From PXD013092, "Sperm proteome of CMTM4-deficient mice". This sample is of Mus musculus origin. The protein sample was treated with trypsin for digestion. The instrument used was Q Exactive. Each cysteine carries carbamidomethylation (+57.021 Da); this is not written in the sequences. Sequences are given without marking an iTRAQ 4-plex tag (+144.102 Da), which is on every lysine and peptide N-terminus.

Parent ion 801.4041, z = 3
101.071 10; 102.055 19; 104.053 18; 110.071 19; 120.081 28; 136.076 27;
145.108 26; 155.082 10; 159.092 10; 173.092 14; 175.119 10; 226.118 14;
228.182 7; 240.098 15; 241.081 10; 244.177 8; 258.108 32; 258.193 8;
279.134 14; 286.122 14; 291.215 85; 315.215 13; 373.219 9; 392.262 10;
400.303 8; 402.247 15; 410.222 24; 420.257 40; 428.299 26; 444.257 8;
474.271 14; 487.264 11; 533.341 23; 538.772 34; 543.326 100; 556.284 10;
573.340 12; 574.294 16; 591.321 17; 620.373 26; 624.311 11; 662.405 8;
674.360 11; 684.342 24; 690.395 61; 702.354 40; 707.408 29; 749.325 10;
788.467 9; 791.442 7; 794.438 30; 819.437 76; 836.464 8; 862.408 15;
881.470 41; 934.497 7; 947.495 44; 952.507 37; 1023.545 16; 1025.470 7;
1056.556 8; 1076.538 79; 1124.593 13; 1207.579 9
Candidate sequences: {"VALDFEQEMATAASSSSLEK": "99%"}
Share of listed intensity explained: 68%
Bonds covered: 19 of 19
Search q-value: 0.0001
Cleavage: one end was not made by the enzyme
Stretches of unproven order: none
Matched peaks:
101.071 10 imm(Q); 102.055 19 imm(E); 104.053 18 imm(M); 110.071 19 n/a; 120.081 28 imm(F); 136.076 27 n/a;
145.108 26 whole tag; 155.082 10 AT-H2O internal; 159.092 10 n/a; 173.092 14 AT internal; 175.119 10 n/a; 226.118 14 n/a;
228.182 7 n/a; 240.098 15 EQ-H2O internal; 241.081 10 n/a; 244.177 8 b_1; 258.108 32 EQ internal; 258.193 8 n/a;
279.134 14 n/a; 286.122 14 n/a; 291.215 85 y_1; 315.215 13 b_2; 373.219 9 n/a; 392.262 10 n/a;
400.303 8 a_3; 402.247 15 y_2-H2O; 410.222 24 n/a; 420.257 40 y_2; 428.299 26 b_3; 444.257 8 n/a;
474.271 14 n/a; 487.264 11 n/a; 533.341 23 y_3; 538.772 34 n/a; 543.326 100 b_4; 556.284 10 n/a;
573.340 12 n/a; 574.294 16 n/a; 591.321 17 n/a; 620.373 26 y_4; 624.311 11 n/a; 662.405 8 n/a;
674.360 11 n/a; 684.342 24 n/a; 690.395 61 b_5; 702.354 40 n/a; 707.408 29 y_5; 749.325 10 n/a;
788.467 9 n/a; 791.442 7 a_6; 794.438 30 y_6; 819.437 76 b_6; 836.464 8 n/a; 862.408 15 n/a;
881.470 41 y_7; 934.497 7 y_8-H2O; 947.495 44 b_7; 952.507 37 y_8; 1023.545 16 y_9; 1025.470 7 n/a;
1056.556 8 n/a; 1076.538 79 b_8; 1124.593 13 y_10; 1207.579 9 b_9